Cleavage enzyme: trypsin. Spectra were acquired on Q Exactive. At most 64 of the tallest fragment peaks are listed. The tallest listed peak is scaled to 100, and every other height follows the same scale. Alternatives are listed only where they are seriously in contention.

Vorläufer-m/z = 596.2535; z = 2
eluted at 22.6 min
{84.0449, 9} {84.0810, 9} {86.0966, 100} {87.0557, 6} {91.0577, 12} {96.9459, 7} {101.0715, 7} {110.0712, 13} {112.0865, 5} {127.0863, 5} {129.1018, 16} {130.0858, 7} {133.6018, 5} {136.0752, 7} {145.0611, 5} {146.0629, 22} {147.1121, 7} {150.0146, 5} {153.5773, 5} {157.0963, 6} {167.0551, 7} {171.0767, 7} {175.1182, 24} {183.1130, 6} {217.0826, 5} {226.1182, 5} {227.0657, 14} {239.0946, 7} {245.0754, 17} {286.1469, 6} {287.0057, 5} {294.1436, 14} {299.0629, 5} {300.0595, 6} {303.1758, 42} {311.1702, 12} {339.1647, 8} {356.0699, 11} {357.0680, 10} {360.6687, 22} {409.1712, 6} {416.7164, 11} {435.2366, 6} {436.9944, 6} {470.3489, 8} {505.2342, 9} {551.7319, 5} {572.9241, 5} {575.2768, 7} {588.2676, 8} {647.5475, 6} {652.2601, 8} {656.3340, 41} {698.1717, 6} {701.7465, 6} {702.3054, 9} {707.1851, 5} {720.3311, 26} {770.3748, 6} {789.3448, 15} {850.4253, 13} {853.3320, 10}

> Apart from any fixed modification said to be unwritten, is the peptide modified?
Yes. What should be reported: cyclisation to pyroglutamate on the N-terminus and oxidation on M6.

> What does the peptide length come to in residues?
10 amino acid residues.

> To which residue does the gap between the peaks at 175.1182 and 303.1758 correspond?
A difference of 128.0576 is observed; it matches glutamine (Q), residue mass 128.0586.

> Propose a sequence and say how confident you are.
{"(-17.03)-QNLSNM(+15.99)SDQR": "near certain, 99%"}

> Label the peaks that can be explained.
84.0449 (a1), 86.0966 (immonium L/I), 87.0557 (immonium N), 101.0715 (immonium Q), 112.0865 (immonium R-NH3), 175.1182 (y1), 286.1469 (y2-NH3), 303.1758 (y2), 311.1702 (a3), 339.1647 (b3), 409.1712 (b4-NH3), 505.2342 (y4), 588.2676 (y5-CH4SO), 789.3448 (y7-CH4SO)

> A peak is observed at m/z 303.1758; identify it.
m/z: 303.1758 | Ion: y2 | Description: the last 2 residues (QR), charge 1+

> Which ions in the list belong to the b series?
b3.

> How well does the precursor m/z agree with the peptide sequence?
Compared with the calculated m/z (596.2566), the error amounts to -5.2 ppm.